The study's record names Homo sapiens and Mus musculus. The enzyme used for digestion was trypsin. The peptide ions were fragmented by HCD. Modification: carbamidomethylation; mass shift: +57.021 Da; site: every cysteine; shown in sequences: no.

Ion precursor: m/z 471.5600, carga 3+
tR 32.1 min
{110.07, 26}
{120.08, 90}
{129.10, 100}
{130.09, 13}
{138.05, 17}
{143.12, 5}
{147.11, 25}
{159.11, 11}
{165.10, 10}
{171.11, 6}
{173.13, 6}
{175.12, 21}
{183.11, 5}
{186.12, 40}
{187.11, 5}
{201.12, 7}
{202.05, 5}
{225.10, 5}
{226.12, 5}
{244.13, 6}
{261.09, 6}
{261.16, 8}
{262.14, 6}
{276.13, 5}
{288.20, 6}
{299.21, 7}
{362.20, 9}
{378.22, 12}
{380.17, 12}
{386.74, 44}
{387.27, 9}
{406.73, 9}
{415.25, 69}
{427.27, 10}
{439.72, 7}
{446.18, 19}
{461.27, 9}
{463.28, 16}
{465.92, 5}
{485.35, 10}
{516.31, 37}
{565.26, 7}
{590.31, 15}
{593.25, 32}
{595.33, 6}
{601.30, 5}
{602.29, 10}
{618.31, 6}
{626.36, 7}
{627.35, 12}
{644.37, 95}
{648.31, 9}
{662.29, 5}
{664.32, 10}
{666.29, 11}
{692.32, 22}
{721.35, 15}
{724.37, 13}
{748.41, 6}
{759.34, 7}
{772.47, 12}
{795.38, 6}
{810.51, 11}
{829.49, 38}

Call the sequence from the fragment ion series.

Precursor m/z 471.5600, charge 3+, neutral mass 1411.658 Da.

Reading from the C-terminal end, the y series starts at water plus a proton (19.018):
y1 147.11: +128.09 = K
y2 261.16: +114.05 = N
y3 362.20: +101.04 = T
y4 461.27: +99.07 = V
y5 590.31: +129.04 = E
y6 721.35: +131.04 = M
Last y ion to MH+: 691.32 = a gap that this step does not resolve

b series, N-terminal end first, starting from the mass of a proton (1.007):
b ion 446.18: +445.17 = a gap that this step does not resolve
b ion 593.25: +147.07 = F
b ion 692.32: +99.07 = V

Together the steps give [445.17]FVMEVTNK, with each open stretch written as its mass.

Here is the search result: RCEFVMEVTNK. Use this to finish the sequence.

445.17 = RC[Carbamidomethyl]E (calculated 445.174)
Whole peptide: calculated 1411.659 Da, measured 1411.658.

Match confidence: firm, 99%
Explained peaks: [(120.08, "imm F"), (129.10, "y1-18"), (130.09, "y1-17"), (147.11, "y1"), (244.13, "y2-17"), (261.16, "y2"), (362.20, "y3"), (446.18, "b3"), (461.27, "y4"), (565.26, "a4"), (590.31, "y5"), (593.25, "b4"), (664.32, "a5"), (692.32, "b5"), (721.35, "y6")]